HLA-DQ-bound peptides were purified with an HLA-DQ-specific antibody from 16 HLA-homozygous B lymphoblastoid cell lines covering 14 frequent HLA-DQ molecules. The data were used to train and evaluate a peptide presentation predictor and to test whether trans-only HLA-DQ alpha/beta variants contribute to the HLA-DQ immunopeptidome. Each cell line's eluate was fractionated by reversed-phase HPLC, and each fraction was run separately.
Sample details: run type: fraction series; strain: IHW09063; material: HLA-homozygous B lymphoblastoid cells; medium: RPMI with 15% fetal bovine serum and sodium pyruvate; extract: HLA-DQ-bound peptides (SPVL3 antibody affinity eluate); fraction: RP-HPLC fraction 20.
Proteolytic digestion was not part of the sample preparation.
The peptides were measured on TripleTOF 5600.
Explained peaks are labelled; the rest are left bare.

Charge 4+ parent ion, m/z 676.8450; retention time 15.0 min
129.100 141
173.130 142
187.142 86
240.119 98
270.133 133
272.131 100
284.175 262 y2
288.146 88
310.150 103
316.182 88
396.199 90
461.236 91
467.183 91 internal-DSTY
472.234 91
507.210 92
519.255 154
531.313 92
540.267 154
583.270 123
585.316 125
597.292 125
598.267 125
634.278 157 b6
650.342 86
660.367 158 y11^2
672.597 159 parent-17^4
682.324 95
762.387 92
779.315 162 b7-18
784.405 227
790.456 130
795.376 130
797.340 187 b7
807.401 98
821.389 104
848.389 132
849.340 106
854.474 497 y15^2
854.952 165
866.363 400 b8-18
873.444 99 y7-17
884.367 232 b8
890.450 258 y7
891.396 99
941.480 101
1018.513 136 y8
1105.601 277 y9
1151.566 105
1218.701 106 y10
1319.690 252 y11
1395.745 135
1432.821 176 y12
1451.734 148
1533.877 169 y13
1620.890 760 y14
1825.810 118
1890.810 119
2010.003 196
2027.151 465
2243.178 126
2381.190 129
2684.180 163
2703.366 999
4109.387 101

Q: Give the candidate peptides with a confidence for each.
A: {"DSKDSTYSLSSTLTLSKADYEKHK": 0.99}

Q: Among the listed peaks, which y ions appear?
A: y2, y7, y8, y9, y10, y11, y12, y13, y14 and y15.

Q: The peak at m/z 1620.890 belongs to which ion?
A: m/z 1620.890 is y14: the last 14 residues (STLTLSKADYEKHK), charge 1+.

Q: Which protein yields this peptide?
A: Immunoglobulin kappa constant (IGKC, P01834), residues 60 to 83 (shared; other genes: 1).